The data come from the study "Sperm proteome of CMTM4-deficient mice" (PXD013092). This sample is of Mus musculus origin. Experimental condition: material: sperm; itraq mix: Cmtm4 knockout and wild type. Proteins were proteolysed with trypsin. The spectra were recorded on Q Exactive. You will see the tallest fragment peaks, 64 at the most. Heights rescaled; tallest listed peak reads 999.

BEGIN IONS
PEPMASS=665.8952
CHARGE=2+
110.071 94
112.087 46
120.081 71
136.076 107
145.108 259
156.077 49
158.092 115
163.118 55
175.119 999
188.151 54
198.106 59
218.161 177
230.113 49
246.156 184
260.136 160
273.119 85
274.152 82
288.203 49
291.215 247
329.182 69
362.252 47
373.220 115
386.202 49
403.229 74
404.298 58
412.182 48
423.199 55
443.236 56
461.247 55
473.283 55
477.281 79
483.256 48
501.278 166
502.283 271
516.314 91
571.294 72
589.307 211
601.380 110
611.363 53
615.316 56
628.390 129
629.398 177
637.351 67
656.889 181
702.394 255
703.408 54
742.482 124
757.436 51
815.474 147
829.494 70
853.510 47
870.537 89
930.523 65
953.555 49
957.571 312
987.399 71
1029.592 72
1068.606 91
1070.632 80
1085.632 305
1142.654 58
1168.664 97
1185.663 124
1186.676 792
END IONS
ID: (itraq4)-TQSQLLIIDR
Assignment confidence: secure
Modifications: an iTRAQ 4-plex tag on the N-terminus
Molecular formula: C55[13C]3H103N16[15N]O18
Calculated monoisotopic mass: 1329.7738 Da
Mass error: +1.5 ppm
Share of listed intensity explained: 52%
Bond coverage: 8 of 9
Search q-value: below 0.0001
Order not fixed by the main ion series: I8-D9
Peaks accounted for: y1 +R at 175.119, y3 +ID at 403.229, y4 +I at 516.314, y5 +L at 629.398, y6 +L at 742.482, y7 +Q at 870.537, y8 +S at 957.571, y9 +Q at 1085.632, b1 +(itraq4)-T at 246.156, b3 +QS at 461.247, b4 +Q at 589.307, b5 +L at 702.394, b6 +L at 815.474, y1-NH3 at 158.092, y2-NH3 at 273.119, y3-NH3 at 386.202, y7-NH3 at 853.510, y9-NH3 at 1068.606, b3-H2O at 443.236, b4-H2O at 571.294, a1 at 218.161, parent-H2O^2 at 656.889, int(SQL) at 329.182, imm R-NH3 at 112.087, whole tag at 145.108